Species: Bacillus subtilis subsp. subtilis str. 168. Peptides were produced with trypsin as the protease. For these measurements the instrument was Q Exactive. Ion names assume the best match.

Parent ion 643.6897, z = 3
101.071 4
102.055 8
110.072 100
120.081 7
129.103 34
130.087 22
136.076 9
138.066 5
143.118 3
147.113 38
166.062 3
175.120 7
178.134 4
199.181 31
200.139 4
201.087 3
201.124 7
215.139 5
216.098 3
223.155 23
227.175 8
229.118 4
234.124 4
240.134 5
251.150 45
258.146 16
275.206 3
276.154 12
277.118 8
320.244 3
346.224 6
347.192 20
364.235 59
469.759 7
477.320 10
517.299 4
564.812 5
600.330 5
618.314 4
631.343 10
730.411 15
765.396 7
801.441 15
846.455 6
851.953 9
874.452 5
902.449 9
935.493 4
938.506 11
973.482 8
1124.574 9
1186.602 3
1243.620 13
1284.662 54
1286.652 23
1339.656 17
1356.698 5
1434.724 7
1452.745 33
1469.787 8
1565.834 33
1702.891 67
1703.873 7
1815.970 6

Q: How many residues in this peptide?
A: It contains 18 residues.

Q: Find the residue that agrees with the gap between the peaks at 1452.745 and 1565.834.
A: The gap amounts to 113.089; the matching residue is leucine or isoleucine (L/I) at residue mass 113.084.

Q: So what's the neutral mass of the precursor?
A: Result 1928.047 Da; calc: (m/z − 1.00728) × 3.

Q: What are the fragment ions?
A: 147.113 (y1) | 276.154 (y2) | 347.192 (y3) | 517.299 (y5) | 631.343 (y6) | 730.411 (y7) | 801.441 (y8) | 938.506 (y9) | 469.759 (y9 2+) | 1124.574 (y11) | 1339.656 (y13) | 1452.745 (y14) | 1565.834 (y15) | 1702.891 (y16) | 851.953 (y16 2+) | 1815.970 (y17) | 227.175 (b2) | 364.235 (b3) | 477.320 (b4) | 564.812 (b10 2+) | 600.330 (b11 2+) | 1469.787 (b14) | 129.103 (y1-H2O) | 130.087 (y1-NH3) | 258.146 (y2-H2O) | 1434.724 (y14-H2O) | 346.224 (b3-H2O) | 199.181 (a2) | 201.087 (internal-AE) | 201.124 (internal-LS) | 216.098 (internal-SQ) | 223.155 (internal-LH-CO) | 251.150 (internal-LH) | 101.071 (imm(Q)) | 102.055 (imm(E)) | 110.072 (imm(H))

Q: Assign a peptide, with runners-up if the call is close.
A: ILHLLSQGEHAVNGIAEK
Est. probability: 99%

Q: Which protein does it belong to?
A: HTH-type transcriptional repressor CzrA (czrA, O31844), residues 37 to 54.

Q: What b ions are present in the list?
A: b2, b3, b4, b10, b11 and b14.

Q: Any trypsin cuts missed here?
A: The peptide contains none.

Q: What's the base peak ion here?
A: The peak at m/z 110.072 is assigned to imm(H), which represents the immonium ion of histidine.